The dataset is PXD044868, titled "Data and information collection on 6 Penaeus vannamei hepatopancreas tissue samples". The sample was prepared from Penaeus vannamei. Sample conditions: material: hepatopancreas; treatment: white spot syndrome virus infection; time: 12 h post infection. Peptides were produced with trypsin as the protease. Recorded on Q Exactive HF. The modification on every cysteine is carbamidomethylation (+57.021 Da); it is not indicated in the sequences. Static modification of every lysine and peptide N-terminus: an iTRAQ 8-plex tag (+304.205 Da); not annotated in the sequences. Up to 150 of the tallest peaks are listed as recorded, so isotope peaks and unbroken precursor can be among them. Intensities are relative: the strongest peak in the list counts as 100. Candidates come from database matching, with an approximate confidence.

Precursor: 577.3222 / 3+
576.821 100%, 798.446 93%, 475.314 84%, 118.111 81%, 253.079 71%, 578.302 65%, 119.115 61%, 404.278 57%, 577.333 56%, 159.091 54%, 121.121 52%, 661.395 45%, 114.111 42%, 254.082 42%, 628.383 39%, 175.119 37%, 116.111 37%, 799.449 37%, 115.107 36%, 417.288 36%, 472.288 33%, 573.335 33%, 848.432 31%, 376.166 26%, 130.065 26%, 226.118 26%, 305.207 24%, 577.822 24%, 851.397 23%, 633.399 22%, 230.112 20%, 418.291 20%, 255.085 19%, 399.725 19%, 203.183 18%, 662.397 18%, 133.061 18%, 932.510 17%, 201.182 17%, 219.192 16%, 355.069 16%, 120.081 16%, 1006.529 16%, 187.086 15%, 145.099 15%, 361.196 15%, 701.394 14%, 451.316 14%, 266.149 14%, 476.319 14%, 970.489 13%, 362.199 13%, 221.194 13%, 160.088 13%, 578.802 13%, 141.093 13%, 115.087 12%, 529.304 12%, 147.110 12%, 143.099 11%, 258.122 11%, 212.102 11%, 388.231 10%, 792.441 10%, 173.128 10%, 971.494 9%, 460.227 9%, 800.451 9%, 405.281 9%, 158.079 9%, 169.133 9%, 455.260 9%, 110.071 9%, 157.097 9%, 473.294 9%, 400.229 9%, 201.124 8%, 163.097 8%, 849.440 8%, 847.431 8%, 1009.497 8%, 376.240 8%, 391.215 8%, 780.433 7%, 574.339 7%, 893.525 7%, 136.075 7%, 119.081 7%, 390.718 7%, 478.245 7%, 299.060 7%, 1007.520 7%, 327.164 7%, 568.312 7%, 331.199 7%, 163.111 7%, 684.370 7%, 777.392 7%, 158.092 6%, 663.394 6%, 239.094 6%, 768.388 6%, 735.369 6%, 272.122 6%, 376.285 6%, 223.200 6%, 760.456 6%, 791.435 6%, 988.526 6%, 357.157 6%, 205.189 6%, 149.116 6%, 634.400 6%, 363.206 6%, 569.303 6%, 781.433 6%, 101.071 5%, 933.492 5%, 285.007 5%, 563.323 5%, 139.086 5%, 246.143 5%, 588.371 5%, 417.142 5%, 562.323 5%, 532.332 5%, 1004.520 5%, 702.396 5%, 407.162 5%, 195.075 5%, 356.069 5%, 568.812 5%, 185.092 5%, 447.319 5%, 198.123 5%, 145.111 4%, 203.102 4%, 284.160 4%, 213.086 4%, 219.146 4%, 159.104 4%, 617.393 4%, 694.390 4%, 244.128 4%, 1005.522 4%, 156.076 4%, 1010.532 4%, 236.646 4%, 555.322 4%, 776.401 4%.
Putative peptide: VAWVGDPQTPSLR
Confidence: 99%
Close rivals: none found
Calculated monoisotopic mass: 1728.9466 Da; Error: -1.0 ppm; Explained intensity: 44%; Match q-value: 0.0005; From protein: Uncharacterized protein (C7M84_002114, A0A3R7PWD6); Residues: 143-155
Assigned peaks:
ion	m/z
Q immonium	101.071
reporter ion	114.111
reporter ion	115.107
reporter ion	116.111
reporter ion	118.111
reporter ion	119.115
reporter ion	121.121
y1-NH3	158.092
W immonium	159.091
y1	175.119
y4 2+	236.646
internal VGD	272.122
internal PQT	327.164
a1	376.285
y7-H2O 2+	390.718
y7-NH3 2+	391.215
y7 2+	399.725
y7 2+ isotope	400.229
b1	404.278
b1 isotope	405.281
a2	447.319
y4-NH3	455.260
y4	472.288
y4 isotope	473.294
b2	475.314
b2 isotope	476.319
y5-H2O	555.322
y5	573.335
y5 isotope	574.339
a3	633.399
a3 isotope	634.400
b3	661.395
b3 isotope	662.397
b3 2nd isotope	663.394
y6-NH3	684.370
y6	701.394
y6 isotope	702.396
b4	760.456
y7-H2O	780.433
y7-H2O isotope	781.433
y7	798.446
y7 isotope	799.449
y7 2nd isotope	800.451
b6	932.510
y9	970.489
y9 isotope	971.494